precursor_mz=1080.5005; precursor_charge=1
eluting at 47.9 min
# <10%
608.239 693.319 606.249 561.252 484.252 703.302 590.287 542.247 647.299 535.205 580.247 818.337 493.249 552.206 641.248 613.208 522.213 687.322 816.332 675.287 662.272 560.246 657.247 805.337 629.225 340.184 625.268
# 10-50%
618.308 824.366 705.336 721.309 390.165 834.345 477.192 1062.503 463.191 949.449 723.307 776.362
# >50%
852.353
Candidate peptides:
1) MPFSPYEPL, 0.99
Modifications: none; Calculated mass: 1079.4998 Da; Precursor error: -6.1 ppm; Share of listed intensity explained: 65%; Cleavages seen: 6 of 8; From protein: Clusterin (CLU, P10909); Residues: 230-238; Species: Homo sapiens; Precursor neutral mass: 1079.493 Da; Residues whose order the peaks leave open: P2-F3, P8-L9
Marked peaks:
340.184 → y3-H2O
390.165 → internal-PYE
463.191 → b4
477.192 → internal-SPYE
542.247 → b5-H2O
560.246 → b5
618.308 → y5
687.322 → y6-H2O
705.336 → y6
721.309 → internal-PFSPYE
723.307 → b6
834.345 → b7-H2O
852.353 → b7
949.449 → y8
1062.503 → prec-H2O

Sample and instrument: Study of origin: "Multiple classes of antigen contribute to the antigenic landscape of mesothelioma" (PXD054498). The biological material was derived from Homo sapiens. Sample details: material: pleural effusion cells; clinical group: epithelioid malignant pleural mesothelioma; extract: HLA class I peptides (W6/32 immunoprecipitation). No protease was added before measurement. Tandem mass spectra were obtained on Bruker Daltonics timsTOF series.